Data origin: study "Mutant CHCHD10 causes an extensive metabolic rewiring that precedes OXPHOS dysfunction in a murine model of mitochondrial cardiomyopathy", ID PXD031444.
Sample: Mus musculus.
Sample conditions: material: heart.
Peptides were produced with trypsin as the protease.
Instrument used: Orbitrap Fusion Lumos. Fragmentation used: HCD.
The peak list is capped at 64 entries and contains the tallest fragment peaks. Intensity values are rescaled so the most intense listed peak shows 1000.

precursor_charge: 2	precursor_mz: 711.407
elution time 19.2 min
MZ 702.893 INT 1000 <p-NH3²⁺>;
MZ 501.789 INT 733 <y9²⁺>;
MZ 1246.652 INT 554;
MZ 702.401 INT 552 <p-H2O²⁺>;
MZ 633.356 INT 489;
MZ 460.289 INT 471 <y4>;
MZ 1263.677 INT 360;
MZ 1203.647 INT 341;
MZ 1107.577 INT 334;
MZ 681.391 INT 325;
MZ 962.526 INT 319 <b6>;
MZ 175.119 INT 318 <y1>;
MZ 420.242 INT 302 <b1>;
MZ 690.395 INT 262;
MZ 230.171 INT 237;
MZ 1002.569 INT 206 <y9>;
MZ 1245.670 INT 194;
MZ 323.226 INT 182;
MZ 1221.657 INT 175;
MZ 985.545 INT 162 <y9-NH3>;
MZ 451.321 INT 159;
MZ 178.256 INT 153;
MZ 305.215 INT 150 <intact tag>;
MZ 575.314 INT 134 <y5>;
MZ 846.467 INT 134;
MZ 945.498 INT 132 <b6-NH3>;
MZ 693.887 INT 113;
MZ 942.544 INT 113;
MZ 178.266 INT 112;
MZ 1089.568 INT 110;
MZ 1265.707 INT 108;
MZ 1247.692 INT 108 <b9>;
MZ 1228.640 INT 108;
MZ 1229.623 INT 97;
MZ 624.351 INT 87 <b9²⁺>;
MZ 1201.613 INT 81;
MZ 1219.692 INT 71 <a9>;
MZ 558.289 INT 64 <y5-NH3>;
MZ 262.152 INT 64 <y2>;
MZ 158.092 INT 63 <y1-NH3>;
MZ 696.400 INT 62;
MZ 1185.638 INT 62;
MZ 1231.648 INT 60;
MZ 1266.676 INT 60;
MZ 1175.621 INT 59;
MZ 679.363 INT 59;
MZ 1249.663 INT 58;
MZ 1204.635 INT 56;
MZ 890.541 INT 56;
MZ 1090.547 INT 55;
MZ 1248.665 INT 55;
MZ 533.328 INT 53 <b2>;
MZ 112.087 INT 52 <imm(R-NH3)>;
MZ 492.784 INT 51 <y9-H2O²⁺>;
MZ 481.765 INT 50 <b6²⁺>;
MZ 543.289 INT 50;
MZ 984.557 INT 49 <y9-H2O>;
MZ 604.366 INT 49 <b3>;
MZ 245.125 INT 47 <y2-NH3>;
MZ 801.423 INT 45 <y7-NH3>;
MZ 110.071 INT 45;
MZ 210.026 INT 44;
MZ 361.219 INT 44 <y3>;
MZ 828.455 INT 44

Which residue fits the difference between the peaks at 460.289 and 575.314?
Delta = 115.025; match: aspartate (D) (residue mass 115.027).

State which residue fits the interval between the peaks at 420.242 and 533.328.
The gap amounts to 113.086; the matching residue is leucine or isoleucine (L/I) at residue mass 113.084.

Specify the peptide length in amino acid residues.
Number of residues: 10.

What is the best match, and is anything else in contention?
(+304.21)-DLASRDVVSR
Chance of being right: 0.99

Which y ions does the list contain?
y1, y2, y3, y4, y5 and y9.

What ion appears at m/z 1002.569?
The m/z 1002.569 peak is y9, meaning the last 9 residues (LASRDVVSR), charge 1+.